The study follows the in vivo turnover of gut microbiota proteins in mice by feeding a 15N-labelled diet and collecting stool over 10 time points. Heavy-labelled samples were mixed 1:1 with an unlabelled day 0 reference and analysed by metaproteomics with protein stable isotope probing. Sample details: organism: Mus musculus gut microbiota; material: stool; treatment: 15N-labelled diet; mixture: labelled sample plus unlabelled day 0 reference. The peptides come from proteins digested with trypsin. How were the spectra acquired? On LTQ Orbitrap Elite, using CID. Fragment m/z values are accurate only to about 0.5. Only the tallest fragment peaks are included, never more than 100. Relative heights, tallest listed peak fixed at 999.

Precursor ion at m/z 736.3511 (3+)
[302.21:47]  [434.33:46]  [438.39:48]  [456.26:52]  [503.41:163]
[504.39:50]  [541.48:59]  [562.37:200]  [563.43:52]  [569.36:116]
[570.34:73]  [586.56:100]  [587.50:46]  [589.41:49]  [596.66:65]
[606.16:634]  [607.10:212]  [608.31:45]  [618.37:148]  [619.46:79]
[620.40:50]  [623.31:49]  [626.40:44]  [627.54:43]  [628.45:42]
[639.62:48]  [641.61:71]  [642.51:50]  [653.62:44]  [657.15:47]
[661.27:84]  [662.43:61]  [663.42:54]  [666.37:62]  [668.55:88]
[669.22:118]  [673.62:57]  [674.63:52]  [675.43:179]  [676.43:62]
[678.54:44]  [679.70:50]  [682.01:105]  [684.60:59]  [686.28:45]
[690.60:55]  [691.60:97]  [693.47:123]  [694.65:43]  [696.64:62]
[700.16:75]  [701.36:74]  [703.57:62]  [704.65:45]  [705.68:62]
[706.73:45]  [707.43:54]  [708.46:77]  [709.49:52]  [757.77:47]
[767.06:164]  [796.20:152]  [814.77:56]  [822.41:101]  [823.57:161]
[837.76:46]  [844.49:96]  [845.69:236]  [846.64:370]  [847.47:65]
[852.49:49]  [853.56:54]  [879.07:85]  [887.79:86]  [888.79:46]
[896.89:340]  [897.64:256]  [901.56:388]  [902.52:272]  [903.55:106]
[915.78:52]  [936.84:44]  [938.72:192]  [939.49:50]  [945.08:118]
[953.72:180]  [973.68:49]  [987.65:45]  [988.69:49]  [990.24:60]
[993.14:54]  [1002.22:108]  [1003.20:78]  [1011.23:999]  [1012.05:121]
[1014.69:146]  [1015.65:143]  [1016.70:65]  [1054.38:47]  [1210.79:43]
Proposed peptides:
* SVDLTTDLHSMGQFIQDGSR, confident
Modifications: none
Chemical formula: C92H147N27O34S
Monoisotopic mass: 2206.0324 Da
Mass error: -0.4 ppm
Matched intensity: 34%
Backbone bonds with an ion: 10 of 19
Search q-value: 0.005
Precursor neutral mass: 2206.031 Da
Assignments:
434.33 y4
562.37 y5
563.43 y5 isotope
675.43 y6
676.43 y6 isotope
682.01 y12(2+)
693.47 b13(2+)
767.06 b14(2+)
796.20 y14(2+)
822.41 y7
823.57 b15(2+)
845.69 b8
846.64 y15(2+)
887.79 b16(2+)
896.89 y16(2+)
953.72 y17(2+)
1002.22 y18-H2O(2+)
1011.23 y18(2+)